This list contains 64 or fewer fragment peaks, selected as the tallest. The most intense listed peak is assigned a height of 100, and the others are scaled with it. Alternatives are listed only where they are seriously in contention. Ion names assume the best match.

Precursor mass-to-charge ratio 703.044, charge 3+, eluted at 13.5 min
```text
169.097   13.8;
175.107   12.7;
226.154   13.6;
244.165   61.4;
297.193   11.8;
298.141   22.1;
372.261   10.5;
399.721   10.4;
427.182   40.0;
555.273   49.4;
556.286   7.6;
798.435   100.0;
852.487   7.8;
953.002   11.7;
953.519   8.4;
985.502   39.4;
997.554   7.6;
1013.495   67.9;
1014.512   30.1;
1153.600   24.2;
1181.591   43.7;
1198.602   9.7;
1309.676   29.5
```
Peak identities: 244.17 -> y2 +PK, 372.26 -> y3 +K, 798.44 -> y7, 399.72 -> y7(2+), 997.55 -> y9 +AK, 852.49 -> y16(2+), 953.00 -> y18(2+) +SN, 1013.50 -> b10, 1181.59 -> b12 +PA, 1309.68 -> b13 +K, 226.15 -> y2-H2O, 175.11 -> a2, 985.50 -> a10, 1153.60 -> a12, 169.10 -> int(AP), 297.19 -> int(PAK), 298.14 -> int(PAE), 427.18 -> int(PAEE), 555.27 -> int(PAEEK)
Interpretation: TTSNPRPTSAPAKPAEEKPK
Conf.: 90%
Other contenders: none
Mods: none
Chemical formula: C90H151N27O31
Explained intensity: 91%
Bonds covered: 8 of 19
Precursor neutral mass: 2106.110 Da
Stretches of unproven order: S3-N4, P5-A10, P14-E17, P19-K20

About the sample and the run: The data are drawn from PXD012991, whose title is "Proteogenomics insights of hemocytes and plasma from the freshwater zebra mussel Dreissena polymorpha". Organism: Dreissena polymorpha. Proteolytic enzyme: trypsin. The mass spectrometer was Q Exactive.